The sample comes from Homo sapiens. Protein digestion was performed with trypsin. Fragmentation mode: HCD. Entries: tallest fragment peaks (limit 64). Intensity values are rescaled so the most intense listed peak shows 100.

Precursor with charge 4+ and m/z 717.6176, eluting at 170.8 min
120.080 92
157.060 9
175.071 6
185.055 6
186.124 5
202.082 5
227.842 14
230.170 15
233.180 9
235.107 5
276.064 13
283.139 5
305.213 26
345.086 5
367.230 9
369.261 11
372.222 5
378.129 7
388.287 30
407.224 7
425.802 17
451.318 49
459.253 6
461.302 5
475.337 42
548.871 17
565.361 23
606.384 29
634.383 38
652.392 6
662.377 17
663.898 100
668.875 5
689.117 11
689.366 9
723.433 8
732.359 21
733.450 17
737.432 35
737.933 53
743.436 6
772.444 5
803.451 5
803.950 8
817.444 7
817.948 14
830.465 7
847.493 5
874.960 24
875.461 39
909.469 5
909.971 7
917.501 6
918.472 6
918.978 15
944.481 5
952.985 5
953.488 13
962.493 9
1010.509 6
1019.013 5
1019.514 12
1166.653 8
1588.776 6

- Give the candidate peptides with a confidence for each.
  [TMTpro]-K[TMTpro]LVFDDFC[Carbamidomethyl]DSSNVS[Phospho]NK[TMTpro] - 99%

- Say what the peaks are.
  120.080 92 imm. F
157.060 9 internal-SS-H2O
175.071 6 internal-SS
185.055 6 ?
186.124 5 ?
202.082 5 internal-SN
227.842 14 ?
230.170 15 ?
233.180 9 ?
235.107 5 ?
276.064 13 internal-C[Carbamidomethyl]D
283.139 5 ?
305.213 26 intact tag
345.086 5 ?
367.230 9 y_4-H3PO4(2+)
369.261 11 b_1(2+)
372.222 5 ?
378.129 7 internal-FDD
388.287 30 ?
407.224 7 ?
425.802 17 b_2(2+)
451.318 49 y_1
459.253 6 ?
461.302 5 ?
475.337 42 b_3(2+)
548.871 17 b_4(2+)
565.361 23 y_2
606.384 29 b_5(2+)
634.383 38 y_3-H3PO4
652.392 6 ?
662.377 17 ?
663.898 100 b_6(2+)
668.875 5 ?
689.117 11 ?
689.366 9 ?
723.433 8 ?
732.359 21 y_3
733.450 17 y_4-H3PO4
737.432 35 b_7(2+)
737.933 53 b_7(2+) M+1
743.436 6 ?
772.444 5 ?
803.451 5 ?
803.950 8 ?
817.444 7 b_8(2+)
817.948 14 ?
830.465 7 ?
847.493 5 y_5-H3PO4
874.960 24 b_9(2+)
875.461 39 b_9(2+) M+1
909.469 5 b_10-H2O(2+)
909.971 7 b_10-NH3(2+)
917.501 6 ?
918.472 6 b_10(2+)
918.978 15 ?
944.481 5 ?
952.985 5 b_11-H2O(2+)
953.488 13 ?
962.493 9 ?
1010.509 6 b_12-NH3(2+)
1019.013 5 b_12(2+)
1019.514 12 ?
1166.653 8 ?
1588.776 6 ?

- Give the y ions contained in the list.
  y1, y2 and y3.

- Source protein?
  ORC ubiquitin ligase 1 (OBI1, Q5W0B1), residues 425 to 440.